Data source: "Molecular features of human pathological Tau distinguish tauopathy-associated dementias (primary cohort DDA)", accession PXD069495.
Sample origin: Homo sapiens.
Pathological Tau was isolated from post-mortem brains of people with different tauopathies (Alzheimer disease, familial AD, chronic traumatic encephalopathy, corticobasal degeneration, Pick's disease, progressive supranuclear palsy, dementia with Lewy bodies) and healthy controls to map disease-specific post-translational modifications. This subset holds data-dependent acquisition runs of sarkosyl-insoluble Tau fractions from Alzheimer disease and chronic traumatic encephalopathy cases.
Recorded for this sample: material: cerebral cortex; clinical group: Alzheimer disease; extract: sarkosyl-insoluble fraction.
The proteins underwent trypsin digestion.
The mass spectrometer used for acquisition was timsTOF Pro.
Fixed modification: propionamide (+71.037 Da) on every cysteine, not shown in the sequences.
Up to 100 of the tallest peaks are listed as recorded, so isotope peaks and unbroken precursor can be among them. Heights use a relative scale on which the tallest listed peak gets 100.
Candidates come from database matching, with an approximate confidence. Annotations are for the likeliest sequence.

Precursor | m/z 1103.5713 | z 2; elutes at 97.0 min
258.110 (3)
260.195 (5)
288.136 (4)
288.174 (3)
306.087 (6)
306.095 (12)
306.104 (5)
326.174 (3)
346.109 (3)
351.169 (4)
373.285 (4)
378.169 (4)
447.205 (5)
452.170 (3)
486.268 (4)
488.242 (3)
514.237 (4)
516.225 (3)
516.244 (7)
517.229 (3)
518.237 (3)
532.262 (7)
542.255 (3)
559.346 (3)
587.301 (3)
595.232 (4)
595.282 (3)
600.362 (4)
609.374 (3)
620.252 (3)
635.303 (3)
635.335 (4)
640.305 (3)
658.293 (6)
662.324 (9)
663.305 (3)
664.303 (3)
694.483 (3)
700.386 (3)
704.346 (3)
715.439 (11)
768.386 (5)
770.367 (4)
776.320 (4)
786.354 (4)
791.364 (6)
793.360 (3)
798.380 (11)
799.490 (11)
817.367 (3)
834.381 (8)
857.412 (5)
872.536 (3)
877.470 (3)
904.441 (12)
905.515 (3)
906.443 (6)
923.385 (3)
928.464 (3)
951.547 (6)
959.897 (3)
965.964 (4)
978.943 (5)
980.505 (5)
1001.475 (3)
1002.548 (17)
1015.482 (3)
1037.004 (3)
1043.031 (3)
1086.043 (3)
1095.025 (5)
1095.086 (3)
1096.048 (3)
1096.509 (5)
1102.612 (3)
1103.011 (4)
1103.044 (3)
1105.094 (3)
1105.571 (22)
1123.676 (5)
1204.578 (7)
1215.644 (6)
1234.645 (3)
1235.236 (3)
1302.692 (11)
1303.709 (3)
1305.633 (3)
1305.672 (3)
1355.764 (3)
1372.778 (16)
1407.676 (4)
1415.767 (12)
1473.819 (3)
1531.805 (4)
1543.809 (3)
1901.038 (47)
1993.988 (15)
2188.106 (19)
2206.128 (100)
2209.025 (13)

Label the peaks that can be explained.
mz,ion
260.195,y2
373.285,y3
715.439,y6
1002.548,y9
1215.644,y11
1302.692,y12
1415.767,y13
1543.809,y14
1901.038,y17
306.095,b2
516.225,b4
663.305,b5
791.364,b6
904.441,b7
1204.578,b10
1305.633,b11
635.303,a5
2206.128,precursor
486.268,int(PIFQ)
532.262,int(CPIF)

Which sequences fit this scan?
MCPIFQISNVTGENLDLLK - 0.99